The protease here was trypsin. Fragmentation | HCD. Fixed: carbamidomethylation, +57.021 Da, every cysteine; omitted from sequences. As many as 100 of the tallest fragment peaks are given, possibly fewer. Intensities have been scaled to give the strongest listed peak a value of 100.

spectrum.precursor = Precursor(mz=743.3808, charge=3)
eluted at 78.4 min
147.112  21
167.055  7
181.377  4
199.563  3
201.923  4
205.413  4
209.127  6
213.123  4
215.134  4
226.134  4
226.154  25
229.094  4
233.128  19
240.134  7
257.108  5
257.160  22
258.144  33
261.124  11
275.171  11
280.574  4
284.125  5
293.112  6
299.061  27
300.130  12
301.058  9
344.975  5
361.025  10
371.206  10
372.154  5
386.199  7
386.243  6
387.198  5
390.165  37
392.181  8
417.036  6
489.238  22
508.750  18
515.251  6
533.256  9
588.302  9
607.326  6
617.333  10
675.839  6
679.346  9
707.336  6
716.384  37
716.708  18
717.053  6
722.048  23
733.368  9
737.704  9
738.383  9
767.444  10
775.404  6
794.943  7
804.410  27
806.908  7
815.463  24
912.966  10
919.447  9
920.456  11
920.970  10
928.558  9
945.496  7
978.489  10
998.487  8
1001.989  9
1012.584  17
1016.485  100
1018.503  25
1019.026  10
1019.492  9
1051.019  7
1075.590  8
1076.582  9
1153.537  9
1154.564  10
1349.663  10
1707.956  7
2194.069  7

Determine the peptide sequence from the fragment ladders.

Precursor m/z 743.3808 at 3+ works out to 2227.121 Da neutral mass.

Starting from water plus a proton (19.018), the y series reads from the C-terminus:
y1 147.112: +128.094 = K
y2 275.171: +128.059 = Q
y4 533.256: +258.085 = perhaps E + E
y6 733.368: +200.112 = possibly L/I + S, or T + V
y7 804.410: +71.042 = A
y8 919.447: +115.037 = D
y9 1016.485: +97.038 = P
y10 1153.537: +137.052 = H
End of the y ladder to MH+: 1074.59 = an unread stretch

Reading from the N-terminal end, the b series starts at a proton (1.007):
b2 226.154: +225.147 = possibly K + P
b? 617.333: +391.179 = an unread stretch
b? 716.384: +99.051 = V
b? 815.463: +99.079 = V
b? 928.558: +113.095 = L/I
b? 1075.590: +147.032 = M(+15.99)

Combined: [gap 225.147][gap 391.179]VVLM[Oxidation]HPDA[gap 200.112][gap 258.085]QK. These steps give only the mass of each gap. I and L are not distinguished.

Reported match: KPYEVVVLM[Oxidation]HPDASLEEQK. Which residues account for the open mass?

KP accounts for the 225.147 gap (calc. 225.148).
YEV accounts for the 391.179 gap (calc. 391.174).
SL accounts for the 200.112 gap (calc. 200.116).
EE accounts for the 258.085 gap (calc. 258.085).
The peptide's calculated mass is 2227.119 Da.

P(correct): 0.99
Fragment ions: {"147.11": "y1+", "275.17": "y2+", "533.26": "y4+", "733.37": "y6+", "804.41": "y7+", "919.45": "y8+", "1016.49": "y9+", "508.75": "y9++", "1153.54": "y10+", "707.34": "y12++", "920.46": "y16++", "1001.99": "y17++", "226.15": "b2+", "617.33": "b5+", "716.38": "b6+", "815.46": "b7+", "928.56": "b8+", "1075.59": "b9+", "912.97": "b16++", "257.16": "y2-H2O+", "258.14": "y2-NH3+", "386.20": "y3-H2O+", "515.25": "y4-H2O+", "998.49": "y9-H2O+", "1349.66": "y12-CH4SO+", "209.13": "b2-NH3+", "371.21": "b3-H2O+", "722.05": "precursor-CH4SO+++", "737.70": "precursor-NH3+++", "233.13": "int. PY-CO", "261.12": "int. PY", "284.13": "int. PDA", "293.11": "int. YE", "372.15": "int. PYE-H2O", "390.17": "int. PYE", "392.18": "int. YEV", "588.30": "int. PYEVV"}